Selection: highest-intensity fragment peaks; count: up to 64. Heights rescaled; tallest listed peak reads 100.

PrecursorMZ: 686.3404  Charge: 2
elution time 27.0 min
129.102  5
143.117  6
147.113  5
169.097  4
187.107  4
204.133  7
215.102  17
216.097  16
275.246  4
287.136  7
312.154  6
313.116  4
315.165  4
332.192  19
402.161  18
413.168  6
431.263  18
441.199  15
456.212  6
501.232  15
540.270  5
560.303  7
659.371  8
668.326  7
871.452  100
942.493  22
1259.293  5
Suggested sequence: VDTNAPDVEVQGK (99%)
Modified residues: none
Precursor error: -1.1 ppm
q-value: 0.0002
Protein match: AHNAK nucleoprotein (AHNAK, A0A8C0MJ24)
Position in protein: 3507-3519
Taxon: Canis lupus
Fragment matches:
129.102  5 [y1-H2O]
143.117  6 [unassigned]
147.113  5 [y1]
169.097  4 [internal AP]
187.107  4 [a2]
204.133  7 [y2]
215.102  17 [b2]
216.097  16 [internal TN]
275.246  4 [unassigned]
287.136  7 [internal TNA]
312.154  6 [internal PDV]
313.116  4 [unassigned]
315.165  4 [y3-NH3]
332.192  19 [y3]
402.161  18 [internal DTNA]
413.168  6 [b4-NH3]
431.263  18 [y4]
441.199  15 [internal PDVE]
456.212  6 [unassigned]
501.232  15 [b5]
540.270  5 [internal PDVEV]
560.303  7 [y5]
659.371  8 [y6]
668.326  7 [internal PDVEVQ]
871.452  100 [y8]
942.493  22 [y9]
1259.293  5 [unassigned]

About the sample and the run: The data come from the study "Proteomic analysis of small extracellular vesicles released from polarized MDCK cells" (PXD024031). Sampled organism(s): Canis lupus familiaris. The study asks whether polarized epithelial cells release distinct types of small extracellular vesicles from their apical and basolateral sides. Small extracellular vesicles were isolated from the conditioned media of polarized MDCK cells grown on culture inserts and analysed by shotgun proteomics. Experimental condition: strain: MDCK; material: small extracellular vesicles (100,000 g pellet) from conditioned medium; medium: culture medium without fetal bovine serum. Protein cleavage by trypsin. Spectrometer: Q Exactive.